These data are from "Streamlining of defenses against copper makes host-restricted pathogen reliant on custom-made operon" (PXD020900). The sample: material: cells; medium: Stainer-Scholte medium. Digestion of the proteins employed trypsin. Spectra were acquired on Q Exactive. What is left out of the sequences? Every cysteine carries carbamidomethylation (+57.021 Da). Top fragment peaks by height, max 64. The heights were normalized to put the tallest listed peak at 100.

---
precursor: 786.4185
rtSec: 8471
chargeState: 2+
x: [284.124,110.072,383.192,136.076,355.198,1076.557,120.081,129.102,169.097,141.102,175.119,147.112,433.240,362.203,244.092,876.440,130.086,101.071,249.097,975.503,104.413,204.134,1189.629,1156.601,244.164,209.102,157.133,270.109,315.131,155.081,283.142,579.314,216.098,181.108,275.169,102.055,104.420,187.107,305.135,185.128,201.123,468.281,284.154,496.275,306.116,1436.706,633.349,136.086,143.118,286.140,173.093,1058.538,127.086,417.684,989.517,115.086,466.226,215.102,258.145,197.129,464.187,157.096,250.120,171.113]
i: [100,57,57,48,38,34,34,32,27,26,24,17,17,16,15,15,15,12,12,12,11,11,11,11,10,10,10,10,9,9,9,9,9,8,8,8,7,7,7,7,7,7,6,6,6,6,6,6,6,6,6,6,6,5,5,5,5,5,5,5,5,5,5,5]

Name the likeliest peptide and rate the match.
PADVITVNESLASAGK
Confidence: near certain
Alternatives: none close

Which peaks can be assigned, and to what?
{"y1": 147.112, "y2": 204.134, "y3": 275.169, "y4": 362.203, "y5": 433.240, "y7": 633.349, "y9": 876.440, "y10": 975.503, "y11": 1076.557, "y12": 1189.629, "b2": 169.097, "b3": 284.124, "b4": 383.192, "b5": 496.275, "y1-H2O": 129.102, "y1-NH3": 130.086, "y2-NH3": 187.107, "y3-NH3": 258.145, "y11-H2O": 1058.538, "b6-H2O": 579.314, "a2": 141.102, "a4": 355.198, "a5": 468.281, "internal LA-CO": 157.133, "internal LA": 185.128, "internal TV": 201.123, "internal DV": 215.102, "internal SAG": 216.098, "internal NE": 244.092, "internal ADV": 286.140, "immonium E": 102.055}